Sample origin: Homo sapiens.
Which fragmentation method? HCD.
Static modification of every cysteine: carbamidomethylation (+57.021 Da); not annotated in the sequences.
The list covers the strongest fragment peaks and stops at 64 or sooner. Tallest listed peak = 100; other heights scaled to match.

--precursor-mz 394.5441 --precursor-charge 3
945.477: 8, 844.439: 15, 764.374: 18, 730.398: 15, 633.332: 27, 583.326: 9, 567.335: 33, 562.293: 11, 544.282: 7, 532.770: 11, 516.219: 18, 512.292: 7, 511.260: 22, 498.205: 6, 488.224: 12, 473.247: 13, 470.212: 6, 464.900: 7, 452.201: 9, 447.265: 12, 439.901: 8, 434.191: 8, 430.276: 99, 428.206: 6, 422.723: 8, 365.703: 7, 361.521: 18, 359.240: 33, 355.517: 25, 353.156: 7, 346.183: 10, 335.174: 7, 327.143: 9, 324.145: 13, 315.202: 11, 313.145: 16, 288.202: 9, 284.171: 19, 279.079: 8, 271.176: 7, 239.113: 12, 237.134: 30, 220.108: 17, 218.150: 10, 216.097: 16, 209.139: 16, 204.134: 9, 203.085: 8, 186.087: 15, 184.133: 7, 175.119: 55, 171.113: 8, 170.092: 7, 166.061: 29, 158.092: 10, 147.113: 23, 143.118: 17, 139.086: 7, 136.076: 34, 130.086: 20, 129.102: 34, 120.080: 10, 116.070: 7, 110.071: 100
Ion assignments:
m/z 110.071: imm H
m/z 136.076: imm Y
m/z 158.092: y1-NH3
m/z 175.119: y1
m/z 209.139: a2
m/z 216.097: int. TN
m/z 237.134: b2
m/z 239.113: int. HT
m/z 271.176: y2-NH3
m/z 284.171: y5++
m/z 288.202: y2
m/z 353.156: int. HTN
m/z 359.240: y3
m/z 361.521: y9+++
m/z 365.703: y6++
m/z 422.723: y7++
m/z 430.276: y4
m/z 473.247: y8++
m/z 516.219: int. HTNY
m/z 532.770: y9-H2O++
m/z 567.335: y5
m/z 730.398: y6
m/z 844.439: y7
Match: VHTNYHAALR [0.99]
Elemental formula: C52H80N18O14
Monoisotopic mass: 1180.6101 Da
Precursor error: +0.3 ppm
Matched intensity: 54%
Protein: 4'-phosphopantetheine phosphatase (PANK4, Q9NVE7)
Measured neutral mass: 1180.610 Da